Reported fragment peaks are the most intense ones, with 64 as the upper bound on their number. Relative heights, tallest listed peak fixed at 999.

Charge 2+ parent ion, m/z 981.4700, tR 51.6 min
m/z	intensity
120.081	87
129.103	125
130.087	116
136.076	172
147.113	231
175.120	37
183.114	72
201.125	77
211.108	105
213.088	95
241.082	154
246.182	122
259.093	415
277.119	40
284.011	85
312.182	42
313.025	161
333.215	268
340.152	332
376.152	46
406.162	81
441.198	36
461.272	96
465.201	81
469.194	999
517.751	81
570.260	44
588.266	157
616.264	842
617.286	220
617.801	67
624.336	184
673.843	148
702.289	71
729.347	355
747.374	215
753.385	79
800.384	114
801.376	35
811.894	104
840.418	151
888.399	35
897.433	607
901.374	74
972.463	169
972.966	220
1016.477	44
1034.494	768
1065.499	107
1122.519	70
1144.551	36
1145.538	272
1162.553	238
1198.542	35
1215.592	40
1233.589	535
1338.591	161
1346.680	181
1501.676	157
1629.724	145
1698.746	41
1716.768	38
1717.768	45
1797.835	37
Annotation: 147.113 y1 +K; 246.182 y2 +V; 333.215 y3 +S; 461.272 y4 +Q; 624.336 y5 +Y; 753.385 y6 +E; 840.418 y7 +S; 897.433 y8 +G; 1034.494 y9 +H; 517.751 y9^2; 1162.553 y10 +Q; 1233.589 y11 +A; 1346.680 y12 +L; 673.843 y12^2; 747.374 y13^2 +F; 811.894 y14^2 +E; 211.108 b2 +[-17.0265]-QV; 340.152 b3 +E; 469.194 b4 +E; 616.264 b5 +F; 729.347 b6 +L; 800.384 b7 +A; 1065.499 b9 +QH; 1122.519 b10 +G; 1338.591 b12 +SE; 1501.676 b13 +Y; 1629.724 b14 +Q; 1716.768 b15 +S; 129.103 y1-H2O; 130.087 y1-NH3; 1016.477 y9-H2O; 1144.551 y10-H2O; 1698.746 b15-H2O; 183.114 a2; 441.198 a4; 588.266 a5; 972.463 p-H2O^2; 241.082 int(EE-H2O); 259.093 int(EE); 277.119 int(EF); 406.162 int(EEF); 120.081 imm(F); 136.076 imm(Y); 972.966 p-H2O^2 iso1; 1717.768 b15 iso1
Matches: {"[-17.0265]-QVEEFLAQHGSEYQSVK": 0.99}
PTMs: cyclisation to pyroglutamate on the N-terminus | Elemental formula: C87H128N22O30 | Mass error: +4.5 ppm | Explained intensity: 86% | Protein: Procollagen-lysine,2-oxoglutarate 5-dioxygenase 1 (PLOD1, Q02809) | Protein positions: 332-348 | Observed mass: 1960.925 Da | Stretches of unproven order: Q1-V2

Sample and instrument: Source species: Homo sapiens. Fragmentation: HCD.